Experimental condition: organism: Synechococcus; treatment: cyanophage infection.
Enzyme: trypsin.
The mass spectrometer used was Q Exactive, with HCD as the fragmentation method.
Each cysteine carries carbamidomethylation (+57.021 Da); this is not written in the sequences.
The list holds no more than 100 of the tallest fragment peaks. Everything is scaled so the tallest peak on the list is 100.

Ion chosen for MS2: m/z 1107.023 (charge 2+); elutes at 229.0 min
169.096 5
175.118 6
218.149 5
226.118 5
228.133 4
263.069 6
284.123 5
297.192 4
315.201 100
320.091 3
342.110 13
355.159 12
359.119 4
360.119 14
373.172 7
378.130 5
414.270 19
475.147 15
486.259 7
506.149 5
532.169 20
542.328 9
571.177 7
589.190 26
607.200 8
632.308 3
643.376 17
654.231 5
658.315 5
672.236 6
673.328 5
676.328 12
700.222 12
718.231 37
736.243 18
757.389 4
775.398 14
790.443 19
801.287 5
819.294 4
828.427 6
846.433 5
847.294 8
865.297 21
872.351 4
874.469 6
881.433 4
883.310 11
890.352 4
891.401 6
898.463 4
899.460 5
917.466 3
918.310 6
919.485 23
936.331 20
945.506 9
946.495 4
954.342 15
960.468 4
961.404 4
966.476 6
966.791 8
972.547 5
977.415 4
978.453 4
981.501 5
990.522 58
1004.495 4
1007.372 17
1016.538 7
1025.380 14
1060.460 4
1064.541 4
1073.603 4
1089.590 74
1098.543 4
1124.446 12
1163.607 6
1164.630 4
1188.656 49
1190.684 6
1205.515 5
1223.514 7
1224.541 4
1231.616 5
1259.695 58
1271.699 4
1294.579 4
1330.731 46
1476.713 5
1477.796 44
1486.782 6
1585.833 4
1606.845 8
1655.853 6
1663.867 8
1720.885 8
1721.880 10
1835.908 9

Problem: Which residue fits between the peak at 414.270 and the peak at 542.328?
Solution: The step is 128.058; glutamine (Q) has residue mass 128.059 and matches it.

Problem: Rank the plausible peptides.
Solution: ETM(+15.99)DGGEFAAVVAEFTQVPAK (firm)

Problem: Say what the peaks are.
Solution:
218.149 → y2
315.201 → y3
414.270 → y4
542.328 → y5
643.376 → y6
790.443 → y7
919.485 → y8
990.522 → y9
1089.590 → y10
1188.656 → y11
1259.695 → y12
1330.731 → y13
1477.796 → y14
1606.845 → y15
1663.867 → y16
1720.885 → y17
1835.908 → y18
378.130 → b3
607.200 → b6
736.243 → b7
883.310 → b8
954.342 → b9
1025.380 → b10
1124.446 → b11
1223.514 → b12
297.192 → y3-H2O
360.119 → b3-H2O
475.147 → b4-H2O
532.169 → b5-H2O
589.190 → b6-H2O
718.231 → b7-H2O
865.297 → b8-H2O
890.352 → b9-CH4SO
936.331 → b9-H2O
1007.372 → b10-H2O
1060.460 → b11-CH4SO
1205.515 → b12-H2O
169.096 → int. PA
228.133 → int. QV
263.069 → int. M(+15.99)D
320.091 → int. M(+15.99)DG
359.119 → int. DGGE
1721.880 → y17 iso1

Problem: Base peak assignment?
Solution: The peak at m/z 315.201 belongs to y3, i.e. the last 3 residues (PAK), charge 1+.

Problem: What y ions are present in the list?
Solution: y2, y3, y4, y5, y6, y7, y8, y9, y10, y11, y12, y13, y14, y15, y16, y17 and y18.